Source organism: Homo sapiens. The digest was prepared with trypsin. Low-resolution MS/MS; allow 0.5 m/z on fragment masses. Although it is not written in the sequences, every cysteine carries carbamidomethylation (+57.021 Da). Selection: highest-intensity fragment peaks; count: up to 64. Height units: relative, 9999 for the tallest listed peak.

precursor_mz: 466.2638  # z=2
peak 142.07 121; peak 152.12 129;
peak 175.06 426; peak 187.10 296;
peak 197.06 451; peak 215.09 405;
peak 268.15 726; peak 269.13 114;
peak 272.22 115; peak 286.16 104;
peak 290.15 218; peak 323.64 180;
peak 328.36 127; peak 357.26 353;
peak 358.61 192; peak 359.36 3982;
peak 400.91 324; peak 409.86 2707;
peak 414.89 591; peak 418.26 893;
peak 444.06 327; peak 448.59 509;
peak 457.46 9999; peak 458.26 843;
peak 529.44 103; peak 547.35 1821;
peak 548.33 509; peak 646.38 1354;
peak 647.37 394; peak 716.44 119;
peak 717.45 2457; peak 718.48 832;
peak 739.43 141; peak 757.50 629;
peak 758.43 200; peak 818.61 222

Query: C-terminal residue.
R, arginine.

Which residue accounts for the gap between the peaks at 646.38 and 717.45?
gap=71.07; residue=alanine (A); residue mass=71.04

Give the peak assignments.
y(1) +R 175.06 | y(2) +D 290.15 | y(3) +K 418.26 | y(4) +E 547.35 | y(5) +V 646.38 | y(6) +A 717.45 | y(6)^2+ 359.36 | y(7) +T 818.61 | y(7)^2+ 409.86 | b(2) +LT 215.09 | b(3) +A 286.16 | b(7) 757.50 | y(7)-18^2+ 400.91 | b(2)-18 197.06 | b(3)-18 268.15 | b(7)-18 739.43 | a(2) 187.10 | a(4) 357.26 | parent-18^2+ 457.46 | y(4) 13C 548.33 | y(5) 13C 647.37 | y(6) 13C 718.48 | b(7) 13C 758.43

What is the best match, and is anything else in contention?
LTAVEKDR 99%

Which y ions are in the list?
y1, y2, y3, y4, y5, y6 and y7.

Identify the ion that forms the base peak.
The signal at m/z 457.46 is annotated parent-18^2+: the whole peptide after loss of water.